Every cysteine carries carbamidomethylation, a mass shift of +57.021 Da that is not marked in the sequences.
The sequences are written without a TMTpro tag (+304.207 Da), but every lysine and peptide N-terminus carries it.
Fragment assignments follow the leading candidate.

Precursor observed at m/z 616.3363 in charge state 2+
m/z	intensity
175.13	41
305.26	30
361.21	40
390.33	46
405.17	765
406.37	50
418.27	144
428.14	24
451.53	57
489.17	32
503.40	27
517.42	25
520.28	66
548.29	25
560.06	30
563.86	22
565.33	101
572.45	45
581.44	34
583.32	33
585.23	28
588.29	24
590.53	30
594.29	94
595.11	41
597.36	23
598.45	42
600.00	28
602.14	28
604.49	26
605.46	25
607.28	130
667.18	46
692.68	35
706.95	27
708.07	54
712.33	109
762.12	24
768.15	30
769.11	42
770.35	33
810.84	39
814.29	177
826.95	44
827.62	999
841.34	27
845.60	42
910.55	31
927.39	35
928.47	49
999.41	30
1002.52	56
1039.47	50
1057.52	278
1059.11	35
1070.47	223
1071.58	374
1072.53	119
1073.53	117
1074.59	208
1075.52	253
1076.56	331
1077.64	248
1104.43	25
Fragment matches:
  175.13 y1+
  405.17 y3+
  520.28 y4+
  667.18 y5+
  814.29 y6+
  418.27 b1+
  565.33 b2+
  712.33 b3+
  827.62 b4+
  928.47 b5+
  1057.52 b6+
  910.55 b5-H2O+
  1039.47 b6-H2O+
  390.33 a1+
  607.28 p-H2O++
  406.37 y3+ M+1
Putative peptide: LFFDTER 0.99
PTMs: only the fixed ones; Elemental formula: C51[13C]7H87N11[15N]2O16; Precursor mass error: +0.9 ppm; Matched intensity: 49%; Bond coverage: 6 of 6; Species: Mus musculus; Observed mass: 1230.658 Da; Residues the ladder does not order: none

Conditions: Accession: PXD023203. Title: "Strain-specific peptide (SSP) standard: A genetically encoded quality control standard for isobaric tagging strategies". Sample origin: Mus musculus. Protein cleavage by trypsin. The instrument was Orbitrap Eclipse, and the fragmentation method was CID. MS2 resolution: low (0.5 m/z tolerance).